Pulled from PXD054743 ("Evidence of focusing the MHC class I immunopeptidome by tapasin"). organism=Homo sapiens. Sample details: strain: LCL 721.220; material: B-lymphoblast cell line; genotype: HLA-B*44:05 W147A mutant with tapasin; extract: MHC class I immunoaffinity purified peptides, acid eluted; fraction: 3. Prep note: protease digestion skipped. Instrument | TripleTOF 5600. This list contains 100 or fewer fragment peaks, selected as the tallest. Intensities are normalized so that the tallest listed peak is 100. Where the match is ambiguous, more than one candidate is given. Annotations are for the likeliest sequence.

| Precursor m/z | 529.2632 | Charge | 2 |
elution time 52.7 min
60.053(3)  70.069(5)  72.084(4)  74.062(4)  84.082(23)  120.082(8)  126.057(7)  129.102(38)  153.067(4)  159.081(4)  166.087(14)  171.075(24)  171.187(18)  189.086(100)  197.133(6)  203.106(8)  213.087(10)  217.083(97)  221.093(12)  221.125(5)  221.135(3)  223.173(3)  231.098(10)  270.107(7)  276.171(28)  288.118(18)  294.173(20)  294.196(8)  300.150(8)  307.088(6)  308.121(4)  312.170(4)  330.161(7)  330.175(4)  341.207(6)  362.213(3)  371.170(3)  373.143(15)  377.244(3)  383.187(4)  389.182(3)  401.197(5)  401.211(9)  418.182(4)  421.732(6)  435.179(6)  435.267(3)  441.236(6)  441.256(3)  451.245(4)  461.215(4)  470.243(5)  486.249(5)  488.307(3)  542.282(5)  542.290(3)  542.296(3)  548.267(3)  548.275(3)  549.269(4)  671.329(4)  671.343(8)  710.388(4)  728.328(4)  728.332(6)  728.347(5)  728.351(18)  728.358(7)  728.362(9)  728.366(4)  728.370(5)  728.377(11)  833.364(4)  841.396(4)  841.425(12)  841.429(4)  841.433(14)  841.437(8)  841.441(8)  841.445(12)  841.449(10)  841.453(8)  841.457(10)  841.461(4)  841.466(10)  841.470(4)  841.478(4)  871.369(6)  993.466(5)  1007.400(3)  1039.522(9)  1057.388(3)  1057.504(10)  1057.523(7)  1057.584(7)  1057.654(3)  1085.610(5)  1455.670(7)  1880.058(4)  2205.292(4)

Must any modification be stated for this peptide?
Modifications to report: none.

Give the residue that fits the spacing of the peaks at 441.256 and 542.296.
The peaks are 101.040 apart, matching threonine (T) with residue mass 101.048.

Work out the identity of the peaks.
{"y1 +F": 166.087, "y3 +FK": 441.256, "y4 +T": 542.296, "y5 +E": 671.343, "y6 +G": 728.362, "y7 +L": 841.445, "b2 +SE": 217.083, "b3 +L": 330.161, "y2-H2O": 276.171, "a2": 189.086, "prec": 1057.523, "int(GET-H2O)": 270.107, "int(GET)": 288.118, "int(LGET)": 401.197, "immonium T": 74.062, "immonium K-NH3": 84.082, "immonium F": 120.082}

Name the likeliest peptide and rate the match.
SELGETFKF
Estimated confidence: 99%

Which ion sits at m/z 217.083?
For m/z 217.083, the assignment is b2: the first 2 residues (SE), charge 1+.

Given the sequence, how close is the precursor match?
The expected m/z is 529.2637, making the error -0.9 ppm.